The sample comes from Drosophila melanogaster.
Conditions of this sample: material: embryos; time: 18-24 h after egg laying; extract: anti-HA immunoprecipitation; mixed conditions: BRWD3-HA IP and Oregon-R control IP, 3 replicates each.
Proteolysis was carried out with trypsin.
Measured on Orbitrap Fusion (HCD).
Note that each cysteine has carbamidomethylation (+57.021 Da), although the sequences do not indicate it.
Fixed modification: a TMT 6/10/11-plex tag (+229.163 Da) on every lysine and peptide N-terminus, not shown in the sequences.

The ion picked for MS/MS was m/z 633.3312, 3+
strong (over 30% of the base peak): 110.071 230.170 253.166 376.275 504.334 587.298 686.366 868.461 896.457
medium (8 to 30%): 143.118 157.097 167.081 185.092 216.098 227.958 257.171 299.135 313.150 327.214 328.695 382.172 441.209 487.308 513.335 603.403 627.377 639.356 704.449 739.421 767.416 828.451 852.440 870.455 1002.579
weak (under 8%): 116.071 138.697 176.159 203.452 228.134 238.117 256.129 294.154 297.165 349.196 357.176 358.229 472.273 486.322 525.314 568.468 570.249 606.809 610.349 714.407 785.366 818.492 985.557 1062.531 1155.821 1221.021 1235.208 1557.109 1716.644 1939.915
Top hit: QNDVPSAENSNHK, probability 0.99
Chemical formula: C73[13C]8H130N22[15N]2O28; Matched intensity: 45%; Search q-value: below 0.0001; From protein: LD40680p (CG8185, Q7K4H1); Residues: 19-31
Peak identities:
| m/z | ion |
|---|---|
| 587.30 | b3+ |
| 376.28 | y1+ |
| 686.37 | b4+ |
| 230.17 | cleaved tag |
| 110.07 | imm H |
| 513.34 | y2+ |
| 257.17 | y2++ |
| 870.46 | b6+ |
| 627.38 | y3+ |
| 828.45 | y5+ |
| 852.44 | b6-H2O+ |
| 610.35 | y3-NH3+ |
| 358.23 | b1+ |
| 238.12 | internal PSA-H2O |
| 349.20 | y4-NH3++ |
| 472.27 | b2+ |
| 606.81 | y9++ |
| 714.41 | y4+ |
| 256.13 | internal PSA |